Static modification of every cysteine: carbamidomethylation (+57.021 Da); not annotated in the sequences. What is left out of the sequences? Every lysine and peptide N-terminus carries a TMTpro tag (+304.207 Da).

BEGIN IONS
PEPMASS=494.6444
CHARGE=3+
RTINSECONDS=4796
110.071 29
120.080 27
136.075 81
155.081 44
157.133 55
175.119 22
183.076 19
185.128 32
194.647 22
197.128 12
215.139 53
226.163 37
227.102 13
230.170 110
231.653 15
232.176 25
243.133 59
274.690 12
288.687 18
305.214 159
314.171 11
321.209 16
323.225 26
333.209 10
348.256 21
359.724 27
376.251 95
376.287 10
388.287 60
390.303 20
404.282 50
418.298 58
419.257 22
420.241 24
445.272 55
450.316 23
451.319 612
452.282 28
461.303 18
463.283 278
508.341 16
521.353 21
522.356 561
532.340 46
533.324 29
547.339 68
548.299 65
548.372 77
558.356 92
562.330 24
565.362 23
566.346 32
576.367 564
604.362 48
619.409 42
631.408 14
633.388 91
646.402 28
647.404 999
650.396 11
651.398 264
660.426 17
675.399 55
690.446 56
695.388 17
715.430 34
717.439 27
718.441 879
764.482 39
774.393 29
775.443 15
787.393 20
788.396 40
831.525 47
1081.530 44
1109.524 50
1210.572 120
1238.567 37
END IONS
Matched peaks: 451.32 (y1) | 226.16 (y1++) | 522.36 (y2) | 651.40 (y3) | 764.48 (y4) | 376.25 (b1) | 463.28 (b2) | 576.37 (b3) | 647.40 (b4) | 718.44 (b5) | 831.53 (b6) | 633.39 (y3-H2O) | 445.27 (b2-H2O) | 558.36 (b3-H2O) | 348.26 (a1) | 548.37 (a3) | 619.41 (a4) | 690.45 (a5) | 157.13 (int. IA-CO) | 185.13 (int. IA) | 215.14 (int. LE-CO) | 243.13 (int. LE) | 314.17 (int. ALE) | 305.21 (cleaved tag)
Peptide matches:
  ASIAALEAK (0.99)
Chemical formula: C54[13C]14H118N12[15N]4O19
Calculated monoisotopic mass: 1480.9110 Da
Intensity explained: 75%
Observed mass: 1480.911 Da
Residues the ladder does not order: none

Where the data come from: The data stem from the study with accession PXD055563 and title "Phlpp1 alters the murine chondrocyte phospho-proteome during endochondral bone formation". This one is from Mus musculus. The sample: material: chondrocytes; extract: total protein (unenriched); fraction: 10. Proteolysis was carried out with trypsin. The spectra were recorded on Orbitrap Fusion Lumos.